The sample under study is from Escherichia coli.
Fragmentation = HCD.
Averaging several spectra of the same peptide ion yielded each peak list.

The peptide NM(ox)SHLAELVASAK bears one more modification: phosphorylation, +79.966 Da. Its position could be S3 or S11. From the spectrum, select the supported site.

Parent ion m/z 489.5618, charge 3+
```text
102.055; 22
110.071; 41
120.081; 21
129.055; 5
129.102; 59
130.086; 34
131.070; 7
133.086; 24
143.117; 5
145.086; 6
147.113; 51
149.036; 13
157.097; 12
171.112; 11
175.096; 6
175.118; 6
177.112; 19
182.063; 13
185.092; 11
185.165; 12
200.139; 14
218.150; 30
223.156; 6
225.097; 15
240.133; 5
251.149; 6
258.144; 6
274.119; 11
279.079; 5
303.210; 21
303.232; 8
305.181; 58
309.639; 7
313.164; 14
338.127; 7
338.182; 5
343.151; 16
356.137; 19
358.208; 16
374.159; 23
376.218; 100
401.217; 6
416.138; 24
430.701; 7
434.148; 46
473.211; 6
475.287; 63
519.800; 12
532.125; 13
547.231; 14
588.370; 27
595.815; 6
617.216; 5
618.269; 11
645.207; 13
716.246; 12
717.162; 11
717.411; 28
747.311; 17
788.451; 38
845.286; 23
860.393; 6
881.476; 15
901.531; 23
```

S3 accounts for y3 at 305.181, y4 at 376.218 and y5 at 475.287, which S11 cannot do. With the modification at S3, the peptide reads NM(ox)S(ph)HLAELVASAK.

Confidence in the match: 99%
Peak annotations:
102.055	Imm-E
110.071	Imm-H
129.102	y1-H2O
130.086	y1-NH3
143.117	internal-VA-CO
147.113	y1
171.112	internal-VA
200.139	y2-H2O
218.150	y2
223.156	internal-HL-CO
240.133	internal-VAS-H2O
251.149	internal-HL
258.144	internal-VAS
305.181	y3
358.208	y4-H2O
376.218	y4
475.287	y5
519.800	y10^2+
588.370	y6
717.411	y7
788.451	y8
901.531	y9